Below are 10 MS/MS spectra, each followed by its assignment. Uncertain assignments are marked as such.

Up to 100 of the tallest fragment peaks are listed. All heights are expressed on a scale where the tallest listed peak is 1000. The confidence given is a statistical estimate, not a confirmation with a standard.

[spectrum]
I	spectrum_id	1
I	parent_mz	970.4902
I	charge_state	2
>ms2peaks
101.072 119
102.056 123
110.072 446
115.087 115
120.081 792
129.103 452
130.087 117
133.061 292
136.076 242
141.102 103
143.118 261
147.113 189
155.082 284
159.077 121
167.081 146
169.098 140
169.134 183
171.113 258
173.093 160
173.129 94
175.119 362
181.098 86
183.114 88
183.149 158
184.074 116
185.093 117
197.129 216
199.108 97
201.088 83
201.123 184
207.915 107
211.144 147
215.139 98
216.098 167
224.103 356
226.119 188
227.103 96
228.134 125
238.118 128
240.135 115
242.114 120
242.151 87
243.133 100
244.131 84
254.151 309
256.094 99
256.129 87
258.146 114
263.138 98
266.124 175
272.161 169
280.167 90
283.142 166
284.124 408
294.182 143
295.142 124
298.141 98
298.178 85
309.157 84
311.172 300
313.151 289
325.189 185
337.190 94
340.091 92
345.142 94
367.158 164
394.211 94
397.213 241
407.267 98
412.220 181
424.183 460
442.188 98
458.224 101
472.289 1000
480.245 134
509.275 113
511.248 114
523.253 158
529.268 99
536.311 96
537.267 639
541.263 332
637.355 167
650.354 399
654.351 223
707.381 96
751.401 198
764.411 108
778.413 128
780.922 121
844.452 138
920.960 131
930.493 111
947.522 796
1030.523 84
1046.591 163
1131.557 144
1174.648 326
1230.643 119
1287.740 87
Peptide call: GTT(ph)AELLGAVPVNTELFK, probable, 95%
Modified residues: phosphorylation on T3 | Protein's organism: Neurospora crassa | Observed mass: 1938.966 Da | Order not shown by the fragments: G1-T2, A4-L6, G8-A9, P11-V12
Marked peaks: 102.056: imm. E; 120.081: imm. F; 129.103: y1-H2O+; 130.087: y1-NH3+; 147.113: y1+; 159.077: b2+; 228.134: GAV internal; 242.114: b3-H3PO4+; 242.151: LGA internal; 294.182: y2+; 311.172: PVN internal; 313.151: b4-H3PO4+; 325.189: GAVP internal; 340.091: b3+; 345.142: NTE internal; 407.267: y3+; 412.220: PVNT internal; 458.224: NTEL internal; 536.311: y4+; 541.263: PVNTE internal; 637.355: y5+; 654.351: PVNTEL internal; 751.401: y6+; 930.493: y8-NH3+; 947.522: y8+; 1046.591: y9+; 1174.648: y11+; 1287.740: y12+

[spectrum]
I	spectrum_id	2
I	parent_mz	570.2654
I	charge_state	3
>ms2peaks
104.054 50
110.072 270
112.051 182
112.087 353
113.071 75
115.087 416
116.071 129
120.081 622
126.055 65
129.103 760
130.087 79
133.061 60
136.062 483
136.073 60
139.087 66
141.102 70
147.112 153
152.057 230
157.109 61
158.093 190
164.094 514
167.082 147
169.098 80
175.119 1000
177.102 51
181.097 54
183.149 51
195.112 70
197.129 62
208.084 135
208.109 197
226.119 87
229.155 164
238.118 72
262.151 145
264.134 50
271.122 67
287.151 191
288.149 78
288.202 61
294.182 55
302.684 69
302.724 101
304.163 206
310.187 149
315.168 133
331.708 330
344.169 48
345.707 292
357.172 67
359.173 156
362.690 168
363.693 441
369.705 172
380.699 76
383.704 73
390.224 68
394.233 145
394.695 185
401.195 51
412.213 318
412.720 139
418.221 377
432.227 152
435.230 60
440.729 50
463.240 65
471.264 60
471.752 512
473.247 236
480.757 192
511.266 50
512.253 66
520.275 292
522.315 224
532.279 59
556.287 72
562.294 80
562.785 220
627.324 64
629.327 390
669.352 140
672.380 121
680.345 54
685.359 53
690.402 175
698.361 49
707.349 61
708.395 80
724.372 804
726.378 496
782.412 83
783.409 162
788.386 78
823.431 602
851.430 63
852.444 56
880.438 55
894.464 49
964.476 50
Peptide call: RKS(ph)VS(ph)PAPPPVEER, confident, 99%
Modified residues: phosphorylation on S3 and phosphorylation on S5 | Protein's organism: Neurospora crassa | Observed mass: 1707.774 Da | Order not shown by the fragments: R1-P6, V11-E12
Marked peaks: 112.087: imm. R-NH3; 157.109: y1-H2O+; 158.093: y1-NH3+; 175.119: y1+; 294.182: PPV internal; 304.163: y2+; 315.168: y5++; 359.173: b6-H3PO4++; 363.693: y6++; 394.695: b7-H3PO4++; 412.213: y7++; 520.275: PPPVE internal; 532.279: y4+; 629.327: y5+; 726.378: y6+; 788.386: b7-H3PO4+; 823.431: y7+; 894.464: y8+

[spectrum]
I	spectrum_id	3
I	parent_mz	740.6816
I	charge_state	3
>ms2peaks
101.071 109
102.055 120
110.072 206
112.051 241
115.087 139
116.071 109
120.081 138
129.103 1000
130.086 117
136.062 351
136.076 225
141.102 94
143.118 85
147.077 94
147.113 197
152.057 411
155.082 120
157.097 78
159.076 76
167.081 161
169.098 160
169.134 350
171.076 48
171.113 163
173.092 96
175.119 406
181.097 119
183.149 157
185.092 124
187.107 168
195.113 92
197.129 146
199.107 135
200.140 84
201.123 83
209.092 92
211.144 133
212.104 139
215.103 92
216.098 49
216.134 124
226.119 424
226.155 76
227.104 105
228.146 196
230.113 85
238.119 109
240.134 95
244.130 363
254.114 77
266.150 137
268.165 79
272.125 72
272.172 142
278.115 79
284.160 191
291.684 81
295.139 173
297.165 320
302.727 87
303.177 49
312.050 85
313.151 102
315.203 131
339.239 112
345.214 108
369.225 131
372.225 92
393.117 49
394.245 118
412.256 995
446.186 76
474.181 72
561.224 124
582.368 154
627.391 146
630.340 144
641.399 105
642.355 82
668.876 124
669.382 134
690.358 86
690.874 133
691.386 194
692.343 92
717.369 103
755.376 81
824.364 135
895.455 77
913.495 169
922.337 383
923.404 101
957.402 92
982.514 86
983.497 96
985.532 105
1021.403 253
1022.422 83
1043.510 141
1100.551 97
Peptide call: RAS(ph)PSGNDGVVDGSDVSKPPAK, probable, 95%
Modified residues: phosphorylation on S3 | Protein's organism: Neurospora crassa | Observed mass: 2219.023 Da | Order not shown by the fragments: R1-A2, S3-G9, G13-K18, P20-A21
Marked peaks: 129.103: y1-H2O+; 130.086: y1-NH3+; 147.113: y1+; 200.140: y2-H2O+; 201.123: y2-NH3+; 228.146: b2+; 266.150: PPA internal; 272.125: DGV internal; 297.165: b3-H3PO4+; 315.203: y3+; 394.245: y4-H2O+; 412.256: y4+; 561.224: b5-H2O+; 824.364: b9-H3PO4+; 922.337: b9+; 985.532: y10+; 1021.403: b10+; 1100.551: y11+

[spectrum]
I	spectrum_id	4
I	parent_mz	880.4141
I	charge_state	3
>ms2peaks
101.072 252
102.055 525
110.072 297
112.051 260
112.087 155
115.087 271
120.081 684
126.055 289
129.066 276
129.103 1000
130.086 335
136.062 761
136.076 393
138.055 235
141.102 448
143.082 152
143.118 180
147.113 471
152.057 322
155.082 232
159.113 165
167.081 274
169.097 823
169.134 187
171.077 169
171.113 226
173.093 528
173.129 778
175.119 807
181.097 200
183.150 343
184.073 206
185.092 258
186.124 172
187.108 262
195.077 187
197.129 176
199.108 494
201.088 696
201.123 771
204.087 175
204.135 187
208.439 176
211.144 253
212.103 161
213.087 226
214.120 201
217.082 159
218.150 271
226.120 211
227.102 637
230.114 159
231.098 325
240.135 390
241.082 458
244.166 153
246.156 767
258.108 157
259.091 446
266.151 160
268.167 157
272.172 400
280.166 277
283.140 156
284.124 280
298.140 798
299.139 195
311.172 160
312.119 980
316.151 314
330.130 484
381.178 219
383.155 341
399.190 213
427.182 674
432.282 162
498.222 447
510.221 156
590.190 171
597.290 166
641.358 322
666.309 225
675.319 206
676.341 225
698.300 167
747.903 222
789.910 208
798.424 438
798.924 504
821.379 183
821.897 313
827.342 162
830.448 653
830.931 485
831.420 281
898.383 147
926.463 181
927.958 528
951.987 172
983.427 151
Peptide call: VNSTTTT(ph)PLATPSLDRNDQWDAR, possible, 50% / VNS(ph)TTTTPLATPSLDRNDQWDAR, unlikely, 10% / VNSTTT(ph)TPLATPSLDRNDQWDAR, unlikely, 10% / VNSTT(ph)TTPLATPSLDRNDQWDAR, unlikely, 5% / anything else, unlikely, 25%
Localization is not certain.
Observed mass: 2638.220 Da
Marked peaks, assuming the first: 101.072: imm. Q; 112.087: imm. R-NH3; 175.119: y1+; 181.097: y3++; 186.124: a2+; 214.120: b2+; 246.156: y2+; 283.140: b3-H2O+; 284.124: b3-NH3+; 675.319: y5+; 927.958: y16++

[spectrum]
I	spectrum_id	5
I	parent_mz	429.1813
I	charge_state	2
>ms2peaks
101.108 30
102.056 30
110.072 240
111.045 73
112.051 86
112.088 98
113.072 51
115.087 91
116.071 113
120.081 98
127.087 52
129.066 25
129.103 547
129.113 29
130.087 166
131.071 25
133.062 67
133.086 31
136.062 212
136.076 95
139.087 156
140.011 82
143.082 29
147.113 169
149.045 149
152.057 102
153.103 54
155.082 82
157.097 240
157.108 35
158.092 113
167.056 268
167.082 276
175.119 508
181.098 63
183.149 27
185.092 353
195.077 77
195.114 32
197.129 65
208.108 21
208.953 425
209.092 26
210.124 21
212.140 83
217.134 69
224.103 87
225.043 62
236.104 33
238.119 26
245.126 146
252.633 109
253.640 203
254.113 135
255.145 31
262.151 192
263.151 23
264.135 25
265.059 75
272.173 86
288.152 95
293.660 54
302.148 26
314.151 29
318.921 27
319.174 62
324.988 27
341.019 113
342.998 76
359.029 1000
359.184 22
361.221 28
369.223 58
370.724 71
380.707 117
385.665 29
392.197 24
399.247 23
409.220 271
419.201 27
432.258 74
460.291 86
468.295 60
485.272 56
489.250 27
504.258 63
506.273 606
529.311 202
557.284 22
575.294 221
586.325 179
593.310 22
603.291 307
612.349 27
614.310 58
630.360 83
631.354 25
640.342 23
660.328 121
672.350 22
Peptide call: SPS(ph)PFSR, likely, 80% / S(ph)PSPFSR, unlikely, 20%
Localization is not certain.
Protein's organism: Neurospora crassa | Observed mass: 856.348 Da
Marked peaks, assuming the first: 112.088: imm. R-NH3; 120.081: imm. F; 129.113: imm. R; 157.097: a2+; 157.108: y1-H2O+; 158.092: y1-NH3+; 167.082: b2-H2O+; 175.119: y1+; 185.092: b2+; 245.126: y2-NH3+; 253.640: y4++; 254.113: b3-H3PO4+; 262.151: y2+; 288.152: y5-H3PO4++; 385.665: y6++; 392.197: y3-NH3+; 409.220: y3+; 489.250: y4-NH3+; 506.273: y4+; 575.294: y5-H3PO4+; 672.350: y6-H3PO4+

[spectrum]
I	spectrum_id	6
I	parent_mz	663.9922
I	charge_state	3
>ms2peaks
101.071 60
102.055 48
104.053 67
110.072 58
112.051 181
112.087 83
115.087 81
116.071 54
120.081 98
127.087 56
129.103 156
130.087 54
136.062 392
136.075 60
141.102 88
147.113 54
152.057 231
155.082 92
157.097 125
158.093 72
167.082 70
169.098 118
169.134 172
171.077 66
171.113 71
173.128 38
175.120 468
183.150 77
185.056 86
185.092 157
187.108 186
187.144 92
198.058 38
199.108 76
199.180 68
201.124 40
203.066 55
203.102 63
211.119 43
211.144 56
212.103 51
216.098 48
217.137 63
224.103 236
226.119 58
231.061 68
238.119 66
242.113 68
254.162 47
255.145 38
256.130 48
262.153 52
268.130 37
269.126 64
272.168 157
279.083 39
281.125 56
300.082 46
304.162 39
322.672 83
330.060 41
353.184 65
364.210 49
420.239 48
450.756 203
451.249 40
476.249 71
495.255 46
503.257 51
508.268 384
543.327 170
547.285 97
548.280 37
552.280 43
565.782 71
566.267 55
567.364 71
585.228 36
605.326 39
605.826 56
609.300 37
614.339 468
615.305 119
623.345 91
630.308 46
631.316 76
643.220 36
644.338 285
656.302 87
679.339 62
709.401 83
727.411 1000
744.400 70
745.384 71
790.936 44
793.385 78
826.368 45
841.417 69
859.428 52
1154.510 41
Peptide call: TTSPASGLGGPGS(ph)IPSPAISR, unlikely, 30% / TTSPAS(ph)GLGGPGSIPSPAISR, unlikely, 30% / TTS(ph)PASGLGGPGSIPSPAISR, unlikely, 20% / TT(ph)SPASGLGGPGSIPSPAISR, unlikely, 10% / anything else, unlikely, 10%
Localization is not certain.
Protein's organism: Neurospora crassa | Observed mass: 1988.955 Da
Marked peaks, assuming the first: 112.087: imm. R-NH3; 158.093: y1-NH3+; 175.120: y1+; 185.092: b2-H2O+; 203.102: b2+; 212.103: GGP internal; 216.098: ASG internal; 238.119: SPA-H2O internal; 256.130: SPA internal; 262.153: y2+; 269.126: GGPG internal; 272.168: y5++; 353.184: PSPA internal; 364.210: y7++; 543.327: y5+; 709.401: y7-H2O+; 727.411: y7+; 793.385: y17-H2O++

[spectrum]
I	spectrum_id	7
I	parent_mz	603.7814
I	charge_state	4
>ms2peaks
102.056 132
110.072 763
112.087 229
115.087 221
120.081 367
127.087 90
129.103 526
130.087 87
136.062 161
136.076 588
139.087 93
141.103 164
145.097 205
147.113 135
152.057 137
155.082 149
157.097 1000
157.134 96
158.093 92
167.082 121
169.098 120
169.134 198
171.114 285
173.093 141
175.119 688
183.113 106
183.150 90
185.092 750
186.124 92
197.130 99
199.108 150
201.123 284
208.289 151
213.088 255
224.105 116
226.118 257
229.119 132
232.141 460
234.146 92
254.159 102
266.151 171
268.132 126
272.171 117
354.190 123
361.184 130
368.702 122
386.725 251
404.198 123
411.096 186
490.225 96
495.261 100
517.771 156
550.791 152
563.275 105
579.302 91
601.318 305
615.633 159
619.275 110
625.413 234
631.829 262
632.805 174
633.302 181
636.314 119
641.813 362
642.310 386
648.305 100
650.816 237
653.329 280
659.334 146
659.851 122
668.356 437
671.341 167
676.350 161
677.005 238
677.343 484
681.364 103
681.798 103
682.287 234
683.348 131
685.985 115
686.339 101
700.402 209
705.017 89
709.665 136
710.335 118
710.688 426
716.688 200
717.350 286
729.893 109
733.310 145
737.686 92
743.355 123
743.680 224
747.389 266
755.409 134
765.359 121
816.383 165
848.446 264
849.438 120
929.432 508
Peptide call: SPTAIGRPHDQRS(ph)PVNEEEGR, likely, 70% / S(ph)PTAIGRPHDQRSPVNEEEGR, unlikely, 20% / SPT(ph)AIGRPHDQRSPVNEEEGR, unlikely, 5%
Localization is not certain.
Protein's organism: Neurospora crassa | Observed mass: 2411.096 Da
Marked peaks, assuming the first: 102.056: imm. E; 110.072: imm. H; 112.087: imm. R-NH3; 157.097: a2+; 158.093: y1-NH3+; 167.082: b2-H2O+; 175.119: y1+; 185.092: b2+; 232.141: y2+; 268.132: b3-H2O+; 361.184: y3+; 490.225: y4+; 619.275: y5+; 641.813: y11-H3PO4++; 642.310: y11-H3PO4++ iso1; 681.798: y11-H2O++; 682.287: y11-NH3++; 685.985: y17+++; 709.665: y18+++; 733.310: y6+; 743.355: y19+++; 816.383: y14-H3PO4++; 848.446: b16-H3PO4++; 929.432: y8+

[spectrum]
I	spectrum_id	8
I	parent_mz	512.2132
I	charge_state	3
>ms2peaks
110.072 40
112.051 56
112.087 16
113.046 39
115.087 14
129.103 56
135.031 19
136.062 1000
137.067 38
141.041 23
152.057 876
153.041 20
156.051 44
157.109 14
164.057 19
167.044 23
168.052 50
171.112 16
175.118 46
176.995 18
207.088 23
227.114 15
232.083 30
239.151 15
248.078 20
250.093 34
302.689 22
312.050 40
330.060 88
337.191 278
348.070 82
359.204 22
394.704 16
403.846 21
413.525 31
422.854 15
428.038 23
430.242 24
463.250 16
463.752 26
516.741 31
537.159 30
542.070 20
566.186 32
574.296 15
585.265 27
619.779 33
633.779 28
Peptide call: TPS(ph)HEDDSRAPSR, likely, 80% / T(ph)PSHEDDSRAPSR, unlikely, 20%
Localization is not certain.
Protein's organism: Neurospora crassa | Observed mass: 1533.618 Da
Marked peaks, assuming the first: 110.072: imm. H; 112.087: imm. R-NH3; 157.109: y1-H2O+; 171.112: a2+; 175.118: y1+; 337.191: y6++; 359.204: y3+; 394.704: y7++; 430.242: y4+; 516.741: y9++; 585.265: y10++; 619.779: y11-H3PO4++

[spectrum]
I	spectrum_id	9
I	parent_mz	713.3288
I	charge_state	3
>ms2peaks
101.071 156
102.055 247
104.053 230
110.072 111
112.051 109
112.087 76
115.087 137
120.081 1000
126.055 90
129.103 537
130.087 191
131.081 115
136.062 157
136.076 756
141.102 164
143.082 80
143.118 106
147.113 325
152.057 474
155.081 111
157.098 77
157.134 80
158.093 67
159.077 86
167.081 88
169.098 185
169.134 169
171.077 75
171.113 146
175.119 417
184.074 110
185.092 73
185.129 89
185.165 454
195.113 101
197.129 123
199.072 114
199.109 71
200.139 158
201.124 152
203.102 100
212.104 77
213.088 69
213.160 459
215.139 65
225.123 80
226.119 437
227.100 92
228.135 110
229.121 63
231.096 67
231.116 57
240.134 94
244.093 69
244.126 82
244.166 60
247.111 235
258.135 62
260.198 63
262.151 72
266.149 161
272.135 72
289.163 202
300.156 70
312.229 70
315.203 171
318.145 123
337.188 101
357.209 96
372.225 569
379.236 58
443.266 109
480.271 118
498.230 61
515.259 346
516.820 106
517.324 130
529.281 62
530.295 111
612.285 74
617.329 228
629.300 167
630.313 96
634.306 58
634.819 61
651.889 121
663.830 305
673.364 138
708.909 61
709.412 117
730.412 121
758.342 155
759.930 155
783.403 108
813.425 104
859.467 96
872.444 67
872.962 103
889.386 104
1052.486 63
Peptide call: LAQS(ph)FTSTDFTELSSAPQK, possible, 40% / LAQSFTSTDFT(ph)ELSSAPQK, unlikely, 20% / LAQSFTS(ph)TDFTELSSAPQK, unlikely, 15% / LAQSFT(ph)STDFTELSSAPQK, unlikely, 10%
Localization is not certain.
Protein's organism: Neurospora crassa | Observed mass: 2136.965 Da
Marked peaks, assuming the first: 101.071: imm. Q; 102.055: imm. E; 120.081: imm. F; 129.103: y1-H2O+; 130.087: y1-NH3+; 147.113: y1+; 157.134: a2+; 185.129: b2+; 372.225: y3+; 443.266: y4+; 529.281: b5-H3PO4+; 530.295: y5+; 617.329: y6+; 730.412: y7+

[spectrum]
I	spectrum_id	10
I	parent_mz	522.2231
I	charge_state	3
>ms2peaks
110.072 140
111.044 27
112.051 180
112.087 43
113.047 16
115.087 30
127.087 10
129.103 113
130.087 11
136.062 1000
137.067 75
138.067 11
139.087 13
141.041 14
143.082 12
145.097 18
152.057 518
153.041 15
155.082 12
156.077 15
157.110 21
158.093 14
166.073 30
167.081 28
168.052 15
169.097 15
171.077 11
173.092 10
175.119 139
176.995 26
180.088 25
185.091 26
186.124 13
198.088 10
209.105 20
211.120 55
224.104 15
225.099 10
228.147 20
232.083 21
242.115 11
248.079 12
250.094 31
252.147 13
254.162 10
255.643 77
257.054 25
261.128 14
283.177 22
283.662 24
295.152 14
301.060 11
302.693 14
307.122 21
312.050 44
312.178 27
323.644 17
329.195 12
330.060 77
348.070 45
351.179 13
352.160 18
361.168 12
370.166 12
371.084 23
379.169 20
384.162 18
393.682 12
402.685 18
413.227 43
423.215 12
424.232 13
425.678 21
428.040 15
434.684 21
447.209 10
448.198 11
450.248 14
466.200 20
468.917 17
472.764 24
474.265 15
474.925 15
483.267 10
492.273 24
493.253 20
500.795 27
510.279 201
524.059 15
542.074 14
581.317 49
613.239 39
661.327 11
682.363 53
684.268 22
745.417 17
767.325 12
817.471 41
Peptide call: ST(ph)AHSM(ox)ATTAPTHR, possible, 45% / S(ph)TAHSM(ox)ATTAPTHR, possible, 45% / STAHS(ph)M(ox)ATTAPTHR, unlikely, 10%
Localization is not certain.
Protein's organism: Neurospora crassa | Observed mass: 1563.647 Da
Marked peaks, assuming the first: 110.072: imm. H; 112.087: imm. R-NH3; 157.110: y1-H2O+; 158.093: y1-NH3+; 171.077: b2-H3PO4+; 175.119: y1+; 242.115: b3-H3PO4+; 255.643: y4++; 295.152: y2-NH3+; 307.122: b6-H3PO4++; 312.178: y2+; 379.169: b4-H3PO4+; 413.227: y3+; 466.200: b5-H3PO4+; 492.273: y4-H2O+; 493.253: y4-NH3+; 510.279: y4+; 581.317: y5+; 613.239: b6-H3PO4+; 682.363: y6+

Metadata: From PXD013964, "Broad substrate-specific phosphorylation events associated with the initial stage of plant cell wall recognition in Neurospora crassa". This sample is of Neurospora crassa origin. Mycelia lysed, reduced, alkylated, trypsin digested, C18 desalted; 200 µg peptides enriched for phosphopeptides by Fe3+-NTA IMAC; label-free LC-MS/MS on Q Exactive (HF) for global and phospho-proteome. The enzyme used for digestion was trypsin.